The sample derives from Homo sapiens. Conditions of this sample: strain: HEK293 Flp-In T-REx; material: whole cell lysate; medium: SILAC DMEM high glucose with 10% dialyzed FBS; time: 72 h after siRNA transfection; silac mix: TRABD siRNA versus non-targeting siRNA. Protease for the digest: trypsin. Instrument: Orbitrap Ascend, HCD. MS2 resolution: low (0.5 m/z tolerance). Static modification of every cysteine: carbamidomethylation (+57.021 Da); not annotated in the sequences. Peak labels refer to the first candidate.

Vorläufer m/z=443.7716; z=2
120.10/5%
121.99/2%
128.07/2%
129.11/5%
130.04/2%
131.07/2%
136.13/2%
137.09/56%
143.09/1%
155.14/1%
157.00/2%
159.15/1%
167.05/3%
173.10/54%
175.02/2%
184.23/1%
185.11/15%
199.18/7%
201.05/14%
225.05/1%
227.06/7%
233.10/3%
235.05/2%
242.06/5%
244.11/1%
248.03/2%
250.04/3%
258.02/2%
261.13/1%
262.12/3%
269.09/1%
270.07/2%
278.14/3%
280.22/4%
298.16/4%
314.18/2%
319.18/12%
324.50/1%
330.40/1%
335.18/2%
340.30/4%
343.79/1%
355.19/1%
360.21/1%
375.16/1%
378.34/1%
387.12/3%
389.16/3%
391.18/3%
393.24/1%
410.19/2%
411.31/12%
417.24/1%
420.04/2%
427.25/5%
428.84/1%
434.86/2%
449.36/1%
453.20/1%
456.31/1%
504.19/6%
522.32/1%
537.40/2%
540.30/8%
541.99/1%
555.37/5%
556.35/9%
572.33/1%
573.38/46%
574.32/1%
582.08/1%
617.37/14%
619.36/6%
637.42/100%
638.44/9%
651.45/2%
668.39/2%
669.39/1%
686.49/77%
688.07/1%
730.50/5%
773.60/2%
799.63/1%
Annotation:
y5 686.49
a2 173.10
y4 573.38
y1 185.11
b2 201.05
y4-17 556.35
imm(F) 120.10
y3-18 427.25
y2 298.16
y2-18 280.22
y1-18 167.05
b3 314.18
y4+i 574.32
Putative peptide: SLLQFLR(+10.01)
Confidence in the match: almost certain
Calculated monoisotopic mass: 885.5312 Da | Precursor mass error: -2.8 ppm | Neutral mass: 885.529 Da